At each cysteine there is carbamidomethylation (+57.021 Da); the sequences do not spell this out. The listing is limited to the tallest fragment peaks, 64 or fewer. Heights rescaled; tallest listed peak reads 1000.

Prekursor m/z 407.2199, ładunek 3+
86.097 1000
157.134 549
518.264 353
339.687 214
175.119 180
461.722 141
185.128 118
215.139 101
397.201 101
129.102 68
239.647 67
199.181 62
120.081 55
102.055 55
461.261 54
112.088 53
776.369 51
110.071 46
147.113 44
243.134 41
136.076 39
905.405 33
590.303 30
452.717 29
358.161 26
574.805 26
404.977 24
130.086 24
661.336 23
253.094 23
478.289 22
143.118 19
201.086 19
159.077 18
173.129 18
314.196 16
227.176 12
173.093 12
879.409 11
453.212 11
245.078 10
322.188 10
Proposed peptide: ALLEDAEFRR
Reliability: 99%
Chemical formula: C53H86N16O17 | Monoisotopic mass: 1218.6357 Da | Explained intensity: 91% | Bonds covered: 7 of 9 | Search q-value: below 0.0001 | Protein match: L-ascorbate peroxidase (LOC100170727, B0M196) | Position in protein: 208-217 | Observed mass: 1218.638 Da | Order taken from the database: A6-E7, F8-R9
Explained peaks: 86.097 (imm L/I) | 157.134 (a2) | 518.264 (y8^2+) | 339.687 (y5^2+) | 175.119 (y1) | 461.722 (y7^2+) | 185.128 (b2) | 215.139 (internal LE-28) | 397.201 (y6^2+) | 239.647 (y3^2+) | 199.181 (internal LL-28) | 120.081 (imm F) | 102.055 (imm E) | 461.261 (y3-17) | 112.088 (imm R-17) | 776.369 (y6-17) | 243.134 (internal LE) | 905.405 (y7-17) | 590.303 (y4-17) | 452.717 (y7-18^2+) | 358.161 (internal LED) | 574.805 (y9^2+) | 661.336 (y5-17) | 478.289 (y3) | 201.086 (internal AE) | 314.196 (y2-17) | 227.176 (internal LL) | 173.093 (internal AE-28) | 453.212 (y7-17^2+) | 245.078 (internal ED)

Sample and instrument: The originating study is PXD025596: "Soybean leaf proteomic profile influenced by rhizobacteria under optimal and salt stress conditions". Source organism: Glycine max. Recorded for this sample: material: leaf; setting: growth chamber, vermiculite; time: 28 days after planting. The digestion used trypsin. The mass spectrometer was Q Exactive HF.